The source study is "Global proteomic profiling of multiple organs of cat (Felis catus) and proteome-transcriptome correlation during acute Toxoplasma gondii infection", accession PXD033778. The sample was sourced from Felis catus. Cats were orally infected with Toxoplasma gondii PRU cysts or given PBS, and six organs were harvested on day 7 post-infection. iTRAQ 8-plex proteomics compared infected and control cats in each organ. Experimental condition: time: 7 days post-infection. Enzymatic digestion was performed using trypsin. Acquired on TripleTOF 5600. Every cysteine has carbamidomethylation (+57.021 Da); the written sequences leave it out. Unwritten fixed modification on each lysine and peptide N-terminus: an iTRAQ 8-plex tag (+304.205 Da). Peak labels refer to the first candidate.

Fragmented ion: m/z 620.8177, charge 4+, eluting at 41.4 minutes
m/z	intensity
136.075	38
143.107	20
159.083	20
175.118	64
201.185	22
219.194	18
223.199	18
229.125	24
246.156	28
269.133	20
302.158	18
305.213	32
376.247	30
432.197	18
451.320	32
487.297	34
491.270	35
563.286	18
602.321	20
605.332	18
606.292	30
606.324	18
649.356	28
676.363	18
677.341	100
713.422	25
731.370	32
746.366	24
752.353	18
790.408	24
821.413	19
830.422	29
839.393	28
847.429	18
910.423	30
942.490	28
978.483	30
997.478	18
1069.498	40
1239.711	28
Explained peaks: 175.118 y1+ | 229.125 y2-NH3+ | 246.156 y2+ | 305.213 intact tag | 487.297 y4+ | 602.321 y5+ | 605.332 b2+ | 731.370 y6+ | 821.413 b4+ | 830.422 y7+
Assignment: WNTDNTLGTEITVEDQLAR
Estimated confidence: strong, 90%
Other possibilities: none
Chemical formula: C99[13C]7H170N29[15N]O38
Calculated monoisotopic mass: 2479.2498 Da
Precursor error: -3.2 ppm
Matched intensity: 27%
Cleavages seen: 8 of 18
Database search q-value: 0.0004
From protein: Non-selective voltage-gated ion channel VDAC1 (VDAC2, A0ABI8A0Q6)
Location: 151-169
Organism: Felis catus
Neutral mass: 2479.242 Da
Order taken from the database: W1-N2, T3-D4, N5-T12, Q16-L17